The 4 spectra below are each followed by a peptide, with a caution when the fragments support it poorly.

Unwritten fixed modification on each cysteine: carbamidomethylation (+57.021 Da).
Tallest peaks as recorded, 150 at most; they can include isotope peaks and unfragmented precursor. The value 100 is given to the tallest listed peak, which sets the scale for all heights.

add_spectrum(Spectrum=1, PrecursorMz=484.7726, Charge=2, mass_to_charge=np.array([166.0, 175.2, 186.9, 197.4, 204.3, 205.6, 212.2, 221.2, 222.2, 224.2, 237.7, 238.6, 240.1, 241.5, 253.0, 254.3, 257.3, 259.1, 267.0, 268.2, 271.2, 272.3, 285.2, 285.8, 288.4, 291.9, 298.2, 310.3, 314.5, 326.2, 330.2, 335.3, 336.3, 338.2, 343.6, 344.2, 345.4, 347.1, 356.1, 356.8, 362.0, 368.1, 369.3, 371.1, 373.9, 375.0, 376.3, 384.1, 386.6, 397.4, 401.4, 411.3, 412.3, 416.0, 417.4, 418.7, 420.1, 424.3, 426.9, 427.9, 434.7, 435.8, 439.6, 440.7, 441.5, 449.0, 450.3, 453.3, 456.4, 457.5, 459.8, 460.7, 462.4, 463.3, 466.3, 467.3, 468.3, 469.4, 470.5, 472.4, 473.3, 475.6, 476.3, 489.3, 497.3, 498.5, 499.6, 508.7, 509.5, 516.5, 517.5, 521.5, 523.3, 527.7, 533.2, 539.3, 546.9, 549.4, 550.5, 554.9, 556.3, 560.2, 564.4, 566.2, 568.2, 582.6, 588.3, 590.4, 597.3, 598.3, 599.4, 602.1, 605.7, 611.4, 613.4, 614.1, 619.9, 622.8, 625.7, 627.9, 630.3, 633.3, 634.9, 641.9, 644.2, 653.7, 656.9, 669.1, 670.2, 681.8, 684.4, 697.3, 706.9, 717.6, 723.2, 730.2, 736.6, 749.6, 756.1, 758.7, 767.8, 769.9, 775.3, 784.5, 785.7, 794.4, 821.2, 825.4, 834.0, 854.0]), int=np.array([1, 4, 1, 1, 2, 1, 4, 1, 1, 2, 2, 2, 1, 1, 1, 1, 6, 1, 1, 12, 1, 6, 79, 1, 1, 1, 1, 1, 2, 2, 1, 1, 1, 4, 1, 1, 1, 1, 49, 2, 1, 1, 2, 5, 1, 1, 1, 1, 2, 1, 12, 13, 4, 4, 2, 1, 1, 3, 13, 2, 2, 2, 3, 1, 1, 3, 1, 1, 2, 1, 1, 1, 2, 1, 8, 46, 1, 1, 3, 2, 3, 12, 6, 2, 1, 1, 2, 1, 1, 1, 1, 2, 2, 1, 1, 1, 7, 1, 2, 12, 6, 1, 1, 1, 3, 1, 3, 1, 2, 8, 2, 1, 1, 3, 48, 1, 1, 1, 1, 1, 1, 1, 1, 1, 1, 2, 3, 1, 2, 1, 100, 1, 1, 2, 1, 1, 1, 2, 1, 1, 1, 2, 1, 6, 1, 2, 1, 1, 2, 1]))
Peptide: FHAPDLLR (prob. 0.95)
Matched intensity: 54%
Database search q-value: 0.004
Peak assignments:
175.2: y1
257.3: a2
268.2: b2-17
285.2: b2
338.2: b3-18
356.1: b3
401.4: y3
411.3: y7^2
475.6: p-18^2
568.2: b5
613.4: y5
684.4: y6
794.4: b7

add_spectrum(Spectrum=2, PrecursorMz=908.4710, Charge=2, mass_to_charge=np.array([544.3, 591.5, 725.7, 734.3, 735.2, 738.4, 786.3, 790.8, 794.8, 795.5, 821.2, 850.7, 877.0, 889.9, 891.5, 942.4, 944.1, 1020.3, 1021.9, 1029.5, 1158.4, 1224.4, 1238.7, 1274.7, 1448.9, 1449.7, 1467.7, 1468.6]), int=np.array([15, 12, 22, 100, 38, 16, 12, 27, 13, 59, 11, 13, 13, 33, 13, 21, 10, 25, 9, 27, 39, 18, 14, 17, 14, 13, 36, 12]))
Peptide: no peptide assigned

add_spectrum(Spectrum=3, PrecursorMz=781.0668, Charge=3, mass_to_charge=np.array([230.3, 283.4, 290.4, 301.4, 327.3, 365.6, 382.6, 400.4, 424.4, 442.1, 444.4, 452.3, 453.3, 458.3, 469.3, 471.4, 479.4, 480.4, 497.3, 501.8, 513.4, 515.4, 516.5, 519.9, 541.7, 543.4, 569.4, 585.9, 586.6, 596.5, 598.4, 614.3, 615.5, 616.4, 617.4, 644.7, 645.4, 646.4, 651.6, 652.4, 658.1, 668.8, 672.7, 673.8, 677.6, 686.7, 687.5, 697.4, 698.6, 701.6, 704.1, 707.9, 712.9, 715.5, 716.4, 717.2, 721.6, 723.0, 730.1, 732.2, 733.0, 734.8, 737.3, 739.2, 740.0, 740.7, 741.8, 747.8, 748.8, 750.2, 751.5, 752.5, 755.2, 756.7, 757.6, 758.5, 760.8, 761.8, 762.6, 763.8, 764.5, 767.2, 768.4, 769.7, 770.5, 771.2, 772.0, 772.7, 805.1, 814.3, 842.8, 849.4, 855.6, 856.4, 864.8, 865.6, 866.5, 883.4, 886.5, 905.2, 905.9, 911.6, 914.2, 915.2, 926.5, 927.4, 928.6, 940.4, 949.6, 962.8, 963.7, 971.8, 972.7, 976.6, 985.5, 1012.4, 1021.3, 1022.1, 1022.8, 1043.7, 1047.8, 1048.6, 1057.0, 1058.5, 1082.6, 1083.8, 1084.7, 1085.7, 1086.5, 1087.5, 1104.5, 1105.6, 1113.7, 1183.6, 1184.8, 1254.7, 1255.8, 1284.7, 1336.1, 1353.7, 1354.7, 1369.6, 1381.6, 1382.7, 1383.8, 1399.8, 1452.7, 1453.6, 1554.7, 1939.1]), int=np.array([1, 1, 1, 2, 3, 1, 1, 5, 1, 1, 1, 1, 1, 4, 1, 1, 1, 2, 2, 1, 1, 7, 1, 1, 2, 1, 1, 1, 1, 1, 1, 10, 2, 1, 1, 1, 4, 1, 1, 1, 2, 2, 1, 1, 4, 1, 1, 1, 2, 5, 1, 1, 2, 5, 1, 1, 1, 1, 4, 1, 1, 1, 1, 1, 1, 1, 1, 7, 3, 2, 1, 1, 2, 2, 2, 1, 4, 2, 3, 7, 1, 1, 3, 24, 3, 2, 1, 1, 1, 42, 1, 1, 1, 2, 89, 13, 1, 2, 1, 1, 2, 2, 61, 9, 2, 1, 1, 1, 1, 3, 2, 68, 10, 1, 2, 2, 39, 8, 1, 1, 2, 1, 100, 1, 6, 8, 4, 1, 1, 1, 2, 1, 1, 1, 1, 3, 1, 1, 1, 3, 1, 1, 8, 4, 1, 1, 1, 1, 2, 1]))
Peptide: TKAVDVTAPGGGALTGGSRPSGGGDR (prob. 0.99)
Matched intensity: 50%
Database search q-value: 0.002
Peak assignments:
400.4: b4
497.3: b5-18
515.4: b5
516.5: b5+i
614.3: b6
615.5: b6+i
645.4: y7
646.4: y7+i
701.6: y16^2
715.5: b7
716.4: b7+i
730.1: y17^2
768.4: b8-18
771.2: b18^2
814.3: y19^2
864.8: y20^2
914.2: y21^2
962.8: y22-18^2
971.8: y22^2
1021.3: y23^2
1047.8: y24-18^2

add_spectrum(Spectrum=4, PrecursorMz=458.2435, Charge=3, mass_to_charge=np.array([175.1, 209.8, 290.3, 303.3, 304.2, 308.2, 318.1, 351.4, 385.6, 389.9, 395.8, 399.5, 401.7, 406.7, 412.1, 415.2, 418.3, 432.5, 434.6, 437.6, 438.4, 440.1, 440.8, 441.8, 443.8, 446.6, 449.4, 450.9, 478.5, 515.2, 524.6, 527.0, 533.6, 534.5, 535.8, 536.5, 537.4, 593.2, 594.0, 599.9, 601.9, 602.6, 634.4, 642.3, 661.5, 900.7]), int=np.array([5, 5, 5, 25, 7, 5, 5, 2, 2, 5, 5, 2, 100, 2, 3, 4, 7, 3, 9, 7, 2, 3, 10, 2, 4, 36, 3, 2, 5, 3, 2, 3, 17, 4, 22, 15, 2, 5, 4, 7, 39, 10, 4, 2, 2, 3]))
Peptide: AVHKTTTTDDKR (prob. 0.98)
Matched intensity: 58%
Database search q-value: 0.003
Peak assignments:
175.1: y1
290.3: b3-18
303.3: y2
308.2: b3
401.7: y10^3
418.3: y3
434.6: y11^3
533.6: y9^2
535.8: b10^2
599.9: b11^2
601.9: y10^2
634.4: y5

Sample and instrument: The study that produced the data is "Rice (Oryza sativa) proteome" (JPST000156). The sample was prepared from Oryza sativa. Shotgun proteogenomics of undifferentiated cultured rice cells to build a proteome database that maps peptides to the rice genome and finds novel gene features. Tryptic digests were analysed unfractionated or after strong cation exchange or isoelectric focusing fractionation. Enzyme: trypsin. What were the spectra measured on? LTQ Orbitrap. Fragment masses are of low resolution, good to about 0.5 m/z.